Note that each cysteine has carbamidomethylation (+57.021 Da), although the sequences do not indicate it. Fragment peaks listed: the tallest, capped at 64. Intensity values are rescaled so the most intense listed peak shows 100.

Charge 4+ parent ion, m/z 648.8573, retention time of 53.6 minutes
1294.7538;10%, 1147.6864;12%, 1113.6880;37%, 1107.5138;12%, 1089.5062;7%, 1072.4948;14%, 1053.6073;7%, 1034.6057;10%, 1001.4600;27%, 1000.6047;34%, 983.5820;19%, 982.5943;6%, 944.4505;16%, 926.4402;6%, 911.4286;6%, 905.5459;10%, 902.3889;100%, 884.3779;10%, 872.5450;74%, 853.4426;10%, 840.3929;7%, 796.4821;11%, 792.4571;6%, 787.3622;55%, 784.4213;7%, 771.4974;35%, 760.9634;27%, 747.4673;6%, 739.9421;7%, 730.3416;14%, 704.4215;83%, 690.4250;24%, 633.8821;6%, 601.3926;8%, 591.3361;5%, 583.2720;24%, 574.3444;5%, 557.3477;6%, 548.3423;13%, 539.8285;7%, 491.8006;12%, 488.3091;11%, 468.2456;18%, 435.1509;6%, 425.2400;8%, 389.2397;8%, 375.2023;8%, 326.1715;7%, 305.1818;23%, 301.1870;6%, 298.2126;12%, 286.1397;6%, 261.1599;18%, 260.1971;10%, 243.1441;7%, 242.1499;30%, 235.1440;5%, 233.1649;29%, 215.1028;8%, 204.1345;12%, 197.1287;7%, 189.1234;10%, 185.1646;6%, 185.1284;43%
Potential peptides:
- LFNKPKPEVIAGLLAVDGFDYTGK (high)
Modified residues: none
Molecular formula: C122H190N28O34
Calculated monoisotopic mass: 2591.3999 Da
Precursor mass error: +0.1 ppm
Intensity explained: 51%
Measured neutral mass: 2591.400 Da
Stretches of unproven order: L1-F2, K4-V9, I10-G12, G23-K24
Labelled peaks:
1294.7538;10% [b12], 1147.6864;12% [none], 1113.6880;37% [none], 1107.5138;12% [none], 1089.5062;7% [none], 1072.4948;14% [y10], 1053.6073;7% [b9], 1034.6057;10% [none], 1001.4600;27% [y9], 1000.6047;34% [none], 983.5820;19% [none], 982.5943;6% [none], 944.4505;16% [none], 926.4402;6% [none], 911.4286;6% [none], 905.5459;10% [none], 902.3889;100% [y8], 884.3779;10% [y8-H2O], 872.5450;74% [none], 853.4426;10% [none], 840.3929;7% [none], 796.4821;11% [b15^2], 792.4571;6% [none], 787.3622;55% [y7], 784.4213;7% [none], 771.4974;35% [none], 760.9634;27% [b14^2], 747.4673;6% [none], 739.9421;7% [none], 730.3416;14% [y6], 704.4215;83% [b13^2], 690.4250;24% [none], 633.8821;6% [none], 601.3926;8% [none], 591.3361;5% [none], 583.2720;24% [y5], 574.3444;5% [none], 557.3477;6% [none], 548.3423;13% [none], 539.8285;7% [none], 491.8006;12% [none], 488.3091;11% [none], 468.2456;18% [y4], 435.1509;6% [int. DGFD], 425.2400;8% [none], 389.2397;8% [none], 375.2023;8% [b3], 326.1715;7% [int. PEV], 305.1818;23% [y3], 301.1870;6% [none], 298.2126;12% [none], 286.1397;6% [int. AVD], 261.1599;18% [b2], 260.1971;10% [none], 243.1441;7% [b4-H2O^2], 242.1499;30% [int. IAG], 235.1440;5% [none], 233.1649;29% [a2], 215.1028;8% [int. VD], 204.1345;12% [y2], 197.1287;7% [none], 189.1234;10% [none], 185.1646;6% [none], 185.1284;43% [none]
Probably mixed in: AILQTGLIVELK (2+), giving b2 185.1284, y2 260.1971, b3 298.2126, y3 389.2397, y4 488.3091, y5 601.3926, y7 771.4974, y8 872.5450, y9 1000.6047, y10 1113.6880

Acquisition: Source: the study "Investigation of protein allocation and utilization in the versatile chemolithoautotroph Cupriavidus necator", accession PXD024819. The sample was obtained from Cupriavidus necator H16. Conditions of this sample: strain: H16 (DSM 428); genome: GCA_000009285.2; material: whole cells; setting: chemostat steady state; medium: minimal medium, ammonium limitation (fructose carbon source); dilution rate: 0.20 per hour. Protease for the digest: trypsin. How were the spectra acquired? On Q Exactive HF, using HCD.